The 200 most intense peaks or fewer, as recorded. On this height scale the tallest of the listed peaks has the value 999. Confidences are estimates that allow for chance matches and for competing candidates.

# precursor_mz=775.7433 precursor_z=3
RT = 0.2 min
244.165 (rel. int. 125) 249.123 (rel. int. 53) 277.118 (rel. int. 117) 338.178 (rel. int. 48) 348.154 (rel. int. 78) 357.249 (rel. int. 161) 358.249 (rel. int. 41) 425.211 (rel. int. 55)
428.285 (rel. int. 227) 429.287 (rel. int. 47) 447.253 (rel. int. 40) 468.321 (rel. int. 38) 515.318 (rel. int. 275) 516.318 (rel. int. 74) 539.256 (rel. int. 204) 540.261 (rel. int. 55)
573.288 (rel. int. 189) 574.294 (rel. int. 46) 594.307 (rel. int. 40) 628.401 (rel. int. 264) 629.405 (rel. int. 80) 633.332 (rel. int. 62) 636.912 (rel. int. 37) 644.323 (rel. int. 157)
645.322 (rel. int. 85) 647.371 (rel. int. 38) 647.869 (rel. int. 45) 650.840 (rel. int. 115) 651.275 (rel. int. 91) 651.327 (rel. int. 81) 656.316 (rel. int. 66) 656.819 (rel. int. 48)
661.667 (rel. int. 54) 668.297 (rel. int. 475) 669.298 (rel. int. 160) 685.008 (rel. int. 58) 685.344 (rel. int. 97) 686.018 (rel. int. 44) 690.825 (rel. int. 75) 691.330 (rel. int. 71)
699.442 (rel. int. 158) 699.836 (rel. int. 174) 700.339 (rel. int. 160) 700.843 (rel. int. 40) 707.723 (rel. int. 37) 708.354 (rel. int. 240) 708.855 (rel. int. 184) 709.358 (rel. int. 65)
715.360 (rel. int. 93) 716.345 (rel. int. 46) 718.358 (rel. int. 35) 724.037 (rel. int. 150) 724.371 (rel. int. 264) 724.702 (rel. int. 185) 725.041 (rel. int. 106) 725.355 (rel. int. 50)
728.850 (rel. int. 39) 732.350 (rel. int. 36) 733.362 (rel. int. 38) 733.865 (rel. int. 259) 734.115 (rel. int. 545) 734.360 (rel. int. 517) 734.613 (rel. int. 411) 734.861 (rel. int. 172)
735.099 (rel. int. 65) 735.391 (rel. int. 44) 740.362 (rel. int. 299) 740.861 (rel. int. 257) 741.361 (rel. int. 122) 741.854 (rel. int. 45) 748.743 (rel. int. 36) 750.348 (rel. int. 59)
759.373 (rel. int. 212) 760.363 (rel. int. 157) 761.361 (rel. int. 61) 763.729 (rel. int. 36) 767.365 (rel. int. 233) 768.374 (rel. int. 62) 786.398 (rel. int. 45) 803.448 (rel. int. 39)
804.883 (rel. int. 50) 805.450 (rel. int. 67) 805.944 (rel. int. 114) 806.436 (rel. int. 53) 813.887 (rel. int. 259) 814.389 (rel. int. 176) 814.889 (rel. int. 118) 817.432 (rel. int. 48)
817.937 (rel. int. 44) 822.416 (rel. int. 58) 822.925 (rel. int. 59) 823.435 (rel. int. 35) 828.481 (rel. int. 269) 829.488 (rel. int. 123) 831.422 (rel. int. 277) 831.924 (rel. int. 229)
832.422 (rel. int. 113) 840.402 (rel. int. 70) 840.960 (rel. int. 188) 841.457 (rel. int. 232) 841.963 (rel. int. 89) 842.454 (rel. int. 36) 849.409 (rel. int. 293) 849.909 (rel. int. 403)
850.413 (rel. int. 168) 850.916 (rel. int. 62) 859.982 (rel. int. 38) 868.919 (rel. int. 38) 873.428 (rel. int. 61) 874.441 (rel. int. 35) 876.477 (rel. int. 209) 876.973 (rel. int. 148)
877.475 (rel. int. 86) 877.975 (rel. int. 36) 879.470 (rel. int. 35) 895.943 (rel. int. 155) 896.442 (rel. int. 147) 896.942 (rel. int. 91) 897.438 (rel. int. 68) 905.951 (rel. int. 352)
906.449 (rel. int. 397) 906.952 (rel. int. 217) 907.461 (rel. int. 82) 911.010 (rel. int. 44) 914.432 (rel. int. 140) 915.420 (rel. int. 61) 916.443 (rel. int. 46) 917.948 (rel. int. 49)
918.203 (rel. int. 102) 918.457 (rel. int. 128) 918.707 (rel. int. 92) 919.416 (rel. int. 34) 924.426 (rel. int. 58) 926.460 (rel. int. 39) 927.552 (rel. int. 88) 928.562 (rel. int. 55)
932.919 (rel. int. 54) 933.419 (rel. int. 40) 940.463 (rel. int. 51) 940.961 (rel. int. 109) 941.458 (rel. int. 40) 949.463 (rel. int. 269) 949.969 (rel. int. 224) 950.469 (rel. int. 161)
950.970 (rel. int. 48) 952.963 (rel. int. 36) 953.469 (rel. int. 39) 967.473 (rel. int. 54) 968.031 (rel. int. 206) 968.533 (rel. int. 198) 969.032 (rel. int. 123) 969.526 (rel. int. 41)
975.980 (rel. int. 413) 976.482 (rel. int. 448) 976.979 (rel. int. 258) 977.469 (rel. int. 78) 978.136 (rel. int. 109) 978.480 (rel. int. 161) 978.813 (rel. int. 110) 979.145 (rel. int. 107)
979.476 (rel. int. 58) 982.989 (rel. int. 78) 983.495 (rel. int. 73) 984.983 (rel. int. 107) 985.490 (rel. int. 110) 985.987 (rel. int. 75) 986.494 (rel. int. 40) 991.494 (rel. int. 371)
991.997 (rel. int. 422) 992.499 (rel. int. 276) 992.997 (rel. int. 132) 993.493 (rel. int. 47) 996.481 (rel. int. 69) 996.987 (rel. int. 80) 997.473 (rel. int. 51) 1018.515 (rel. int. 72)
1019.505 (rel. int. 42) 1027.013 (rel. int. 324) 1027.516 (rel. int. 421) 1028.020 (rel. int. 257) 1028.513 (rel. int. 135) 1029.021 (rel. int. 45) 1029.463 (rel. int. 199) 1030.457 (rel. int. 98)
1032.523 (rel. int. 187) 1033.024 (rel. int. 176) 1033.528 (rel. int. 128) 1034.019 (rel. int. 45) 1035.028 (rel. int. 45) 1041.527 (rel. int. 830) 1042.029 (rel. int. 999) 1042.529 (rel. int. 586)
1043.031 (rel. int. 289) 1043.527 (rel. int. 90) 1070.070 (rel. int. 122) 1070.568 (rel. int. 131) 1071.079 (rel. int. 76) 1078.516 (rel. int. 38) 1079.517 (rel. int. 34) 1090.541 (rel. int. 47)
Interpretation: DAGFDTLQAIAHASVEAISALPK
Assignment confidence: almost certain
PTMs: none | Precursor mass error: +2.9 ppm | Bond coverage: 14 of 22 | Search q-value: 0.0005 | Residues the ladder does not order: D1-A2, G3-F4, D5-T6, Q8-A9, I10-A13, P22-K23
Marked peaks:
y(2)+ 244.165
y(3)+ 357.249
y(4)+ 428.285
y(5)+ 515.318
y(6)+ 628.401
y(7)+ 699.442
y(8)+ 828.481
y(9)+ 927.552
y(16)++ 803.448
y(17)++ 859.982
y(19)++ 968.031
y(21)++ 1070.070
b(9)+ 919.416
b(13)++ 656.316
b(14)++ 699.836
b(16)++ 813.887
b(17)++ 849.409
b(18)++ 905.951
b(19)++ 949.463
b(20)++ 984.983
b(21)++ 1041.527
b(14)-H2O++ 690.825
b(15)-H2O++ 740.362
b(16)-H2O++ 804.883
b(17)-H2O++ 840.402
b(19)-H2O++ 940.463
b(19)-NH3++ 940.961
b(20)-H2O++ 975.980
b(21)-H2O++ 1032.523
y(3)+ isotope 358.249
y(4)+ isotope 429.287
y(5)+ isotope 516.318
y(6)+ isotope 629.405
b(13)++ isotope 656.819
b(14)-H2O++ isotope 691.330
b(14)++ isotope 700.339
b(14)++ 2nd isotope 700.843
b(15)-H2O++ isotope 740.861
b(15)-H2O++ 2nd isotope 741.361
b(16)++ isotope 814.389
b(16)++ 2nd isotope 814.889
y(8)+ isotope 829.488
b(17)++ isotope 849.909
b(17)++ 2nd isotope 850.413
b(17)++ 3rd isotope 850.916
b(18)++ isotope 906.449
b(18)++ 2nd isotope 906.952
b(18)++ 3rd isotope 907.461
y(9)+ isotope 928.562
b(19)-NH3++ isotope 941.458
b(19)++ isotope 949.969
b(19)++ 2nd isotope 950.469
b(19)++ 3rd isotope 950.970
y(19)++ isotope 968.533
y(19)++ 2nd isotope 969.032
y(19)++ 3rd isotope 969.526
b(20)-H2O++ isotope 976.482
b(20)-H2O++ 2nd isotope 976.979
b(20)++ isotope 985.490
b(20)++ 2nd isotope 985.987
b(20)++ 3rd isotope 986.494
b(21)-H2O++ isotope 1033.024
b(21)-H2O++ 2nd isotope 1033.528
b(21)++ isotope 1042.029
b(21)++ 2nd isotope 1042.529
b(21)++ 3rd isotope 1043.031
y(21)++ isotope 1070.568
y(21)++ 2nd isotope 1071.079

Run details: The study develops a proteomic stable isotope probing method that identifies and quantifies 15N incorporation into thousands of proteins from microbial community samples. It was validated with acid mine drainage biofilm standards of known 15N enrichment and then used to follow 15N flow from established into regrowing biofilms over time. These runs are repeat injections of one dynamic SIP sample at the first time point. Sample details: organism: acid mine drainage microbial community; material: biofilm; time: time point 0; setting: laboratory bioreactor, 40 °C, aerobic. Digestion was done with trypsin. The measurements used LTQ Orbitrap Velos as the mass spectrometer and CID for fragmentation.